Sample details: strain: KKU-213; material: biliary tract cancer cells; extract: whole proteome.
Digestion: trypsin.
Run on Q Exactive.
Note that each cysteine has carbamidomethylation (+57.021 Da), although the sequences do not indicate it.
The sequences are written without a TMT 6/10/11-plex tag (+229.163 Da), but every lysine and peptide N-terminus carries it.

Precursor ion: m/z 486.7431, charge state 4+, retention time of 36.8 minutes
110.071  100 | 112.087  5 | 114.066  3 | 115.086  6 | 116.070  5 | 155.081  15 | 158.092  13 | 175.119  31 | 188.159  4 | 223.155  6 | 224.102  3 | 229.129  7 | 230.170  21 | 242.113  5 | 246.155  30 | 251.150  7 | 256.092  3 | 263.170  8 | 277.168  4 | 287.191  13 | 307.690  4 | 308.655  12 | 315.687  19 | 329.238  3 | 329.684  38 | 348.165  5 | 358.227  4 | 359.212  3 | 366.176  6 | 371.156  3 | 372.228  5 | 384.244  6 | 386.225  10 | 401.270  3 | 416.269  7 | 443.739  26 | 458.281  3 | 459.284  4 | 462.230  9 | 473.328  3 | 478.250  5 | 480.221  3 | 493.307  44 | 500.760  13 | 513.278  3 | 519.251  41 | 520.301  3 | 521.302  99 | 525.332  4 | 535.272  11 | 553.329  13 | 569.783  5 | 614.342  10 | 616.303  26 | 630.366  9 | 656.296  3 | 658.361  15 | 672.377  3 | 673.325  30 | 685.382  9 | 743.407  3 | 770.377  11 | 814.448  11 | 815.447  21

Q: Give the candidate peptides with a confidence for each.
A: GPHHLDNSSPGPGSEAR
Confidence: near certain, 99%

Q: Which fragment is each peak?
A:
mz,ion
110.071,immonium H
112.087,immonium R-NH3
155.081,int(PG)
158.092,y1-NH3
175.119,y1
223.155,int(HL-CO)
224.102,int(SPG-H2O)
229.129,y2-NH3
230.170,intact tag
242.113,int(SPG)
246.155,y2
251.150,int(HL)
287.191,b1
308.655,y6++
329.684,b4++
366.176,int(HLD)
371.156,int(PGSE)
384.244,b2
386.225,b5++
443.739,b6++
462.230,y4
480.221,int(HLDN)
493.307,a3
500.760,b7++
519.251,y5
521.302,b3
535.272,b8-H2O++
616.303,y6
630.366,a4
656.296,y7-NH3
658.361,b4
673.325,y7
770.377,y8

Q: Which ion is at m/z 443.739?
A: The ion at m/z 443.739 is b6++, corresponding to the first 6 residues (GPHHLD), charge 2+.

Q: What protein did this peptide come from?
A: Ataxin-2-like protein (ATXN2L, Q8WWM7), residues 383 to 399.